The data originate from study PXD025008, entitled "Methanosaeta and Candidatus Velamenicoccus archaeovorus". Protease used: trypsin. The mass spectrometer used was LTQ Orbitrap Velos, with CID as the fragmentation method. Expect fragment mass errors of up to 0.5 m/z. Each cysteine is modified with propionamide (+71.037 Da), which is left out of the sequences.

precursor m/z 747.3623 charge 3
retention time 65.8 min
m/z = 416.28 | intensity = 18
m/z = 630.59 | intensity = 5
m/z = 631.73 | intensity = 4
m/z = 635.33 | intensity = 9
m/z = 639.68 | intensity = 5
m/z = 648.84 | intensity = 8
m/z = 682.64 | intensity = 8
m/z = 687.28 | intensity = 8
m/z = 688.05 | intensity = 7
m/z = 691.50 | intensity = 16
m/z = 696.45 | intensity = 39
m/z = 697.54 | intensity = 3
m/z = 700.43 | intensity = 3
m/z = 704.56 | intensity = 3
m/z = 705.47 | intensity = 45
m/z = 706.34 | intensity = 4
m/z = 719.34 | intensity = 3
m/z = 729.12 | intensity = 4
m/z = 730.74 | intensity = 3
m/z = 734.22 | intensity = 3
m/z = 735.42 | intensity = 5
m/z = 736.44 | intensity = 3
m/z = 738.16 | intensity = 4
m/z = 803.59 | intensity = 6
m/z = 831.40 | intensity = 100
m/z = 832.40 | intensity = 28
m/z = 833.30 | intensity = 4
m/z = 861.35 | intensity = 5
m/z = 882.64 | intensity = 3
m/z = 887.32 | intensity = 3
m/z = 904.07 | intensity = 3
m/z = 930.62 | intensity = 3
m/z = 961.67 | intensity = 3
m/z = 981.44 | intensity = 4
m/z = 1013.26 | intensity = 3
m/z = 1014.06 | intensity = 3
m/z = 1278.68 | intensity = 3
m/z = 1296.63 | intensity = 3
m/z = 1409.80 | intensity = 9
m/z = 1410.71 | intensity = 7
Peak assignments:
635.33 y5
734.22 y6
831.40 y7
416.28 y7++
930.62 y8
719.34 b6
961.67 b8
1409.80 b12
705.47 b12++
803.59 b14++
691.50 a6
696.45 b12-H2O++ or y12++
832.40 y7 13C
1410.71 b12 13C
Possible peptides:
#1 NKDITFELFDSVPVSEDER | 0.90
Mods: none
Formula: C98H150N24O36
Observed mass: 2239.065 Da
Stretches of unproven order: N1-F6, E7-L8, F9-S11, S15-R19